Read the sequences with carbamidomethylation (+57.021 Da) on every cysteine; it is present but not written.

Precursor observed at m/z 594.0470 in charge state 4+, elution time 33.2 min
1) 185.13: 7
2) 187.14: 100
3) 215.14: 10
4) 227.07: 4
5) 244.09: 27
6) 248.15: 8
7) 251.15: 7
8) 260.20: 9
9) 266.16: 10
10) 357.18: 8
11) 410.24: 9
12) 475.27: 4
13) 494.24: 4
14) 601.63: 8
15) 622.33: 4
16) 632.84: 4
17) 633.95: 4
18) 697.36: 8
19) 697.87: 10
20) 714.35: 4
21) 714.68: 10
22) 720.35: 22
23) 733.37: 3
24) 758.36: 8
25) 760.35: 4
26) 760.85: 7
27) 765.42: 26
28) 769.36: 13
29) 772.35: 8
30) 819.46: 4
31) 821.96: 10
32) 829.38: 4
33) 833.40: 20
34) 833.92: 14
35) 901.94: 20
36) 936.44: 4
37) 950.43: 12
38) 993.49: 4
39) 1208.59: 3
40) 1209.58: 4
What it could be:
  TIDQIHKEAEMEEHREHIK | 90%
Modifications: none
Chemical formula: C100H161N31O34S
Precursor error: +1.9 ppm
Protein: Eukaryotic translation initiation factor 4 gamma 1 (EIF4G1, Q04637)
Position in protein: 1001-1019
Protein's organism: Homo sapiens
Explained peaks: 187.14 is a2, 215.14 is b2, 244.09 is internal DQ, 251.15 is internal IH, 260.20 is y2, 266.16 is internal HK, 357.18 is internal IDQ, 410.24 is y6(2+), 494.24 is internal DQIH, 601.63 is y14(3+), 720.35 is y17(3+), 760.35 is y12-H2O(2+), 760.85 is y12-NH3(2+), 769.36 is y12(2+), 819.46 is y6, 833.40 is y13(2+), 901.94 is y14(2+), 1208.59 is y9

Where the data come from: The sample was taken from Homo sapiens. Sample conditions: material: cultured colon cancer cells; method: Q Exactive LC-MS/MS. The protein sample was treated with trypsin for digestion. Fragment ions were generated by HCD.